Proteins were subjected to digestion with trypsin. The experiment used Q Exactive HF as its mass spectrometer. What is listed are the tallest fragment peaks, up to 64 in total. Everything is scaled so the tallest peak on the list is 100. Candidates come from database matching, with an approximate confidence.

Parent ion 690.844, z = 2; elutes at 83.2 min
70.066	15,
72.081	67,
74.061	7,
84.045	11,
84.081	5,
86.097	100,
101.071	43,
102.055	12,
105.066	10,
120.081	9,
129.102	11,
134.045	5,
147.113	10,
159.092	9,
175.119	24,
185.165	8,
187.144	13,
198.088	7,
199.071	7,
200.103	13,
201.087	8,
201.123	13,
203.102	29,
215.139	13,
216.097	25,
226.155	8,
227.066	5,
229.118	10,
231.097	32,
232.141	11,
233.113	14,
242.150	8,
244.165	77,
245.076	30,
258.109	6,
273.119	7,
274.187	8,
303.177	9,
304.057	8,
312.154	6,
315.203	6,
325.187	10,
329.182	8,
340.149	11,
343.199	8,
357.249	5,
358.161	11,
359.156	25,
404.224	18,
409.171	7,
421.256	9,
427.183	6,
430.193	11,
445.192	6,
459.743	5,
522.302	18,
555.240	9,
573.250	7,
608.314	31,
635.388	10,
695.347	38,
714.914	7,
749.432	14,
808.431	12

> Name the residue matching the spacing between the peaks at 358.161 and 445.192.
Observed 87.031, residue mass 87.032, matched to serine (S).

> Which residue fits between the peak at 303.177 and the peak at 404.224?
The peaks are 101.047 apart, matching threonine (T) with residue mass 101.048.

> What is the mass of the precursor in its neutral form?
1379.673 Da, calculated as (m/z − 1.00728) × 2.

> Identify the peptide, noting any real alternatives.
EDLSQLSGFTAGR (0.99)

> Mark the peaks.
74.06 -> imm(T), 84.05 -> imm(E-18), 86.10 -> imm(L/I), 101.07 -> imm(Q), 102.06 -> a1, 120.08 -> imm(F), 175.12 -> y1, 227.07 -> b2-18, 232.14 -> y2, 245.08 -> b2, 303.18 -> y3, 329.18 -> internal-LSQ, 340.15 -> b3-18, 358.16 -> b3, 404.22 -> y4, 427.18 -> b4-18, 445.19 -> b4, 459.74 -> y9-18^2, 555.24 -> b5-18, 573.25 -> b5, 608.31 -> y6, 695.35 -> y7, 808.43 -> y8
Probably co-isolated: TEQASLNLTFVR (2+, m/z 689.87): 231.10 -> b2, 274.19 -> y2, 359.16 -> b3, 421.26 -> y3, 430.19 -> b4, 522.30 -> y4, 635.39 -> y5, 749.43 -> y6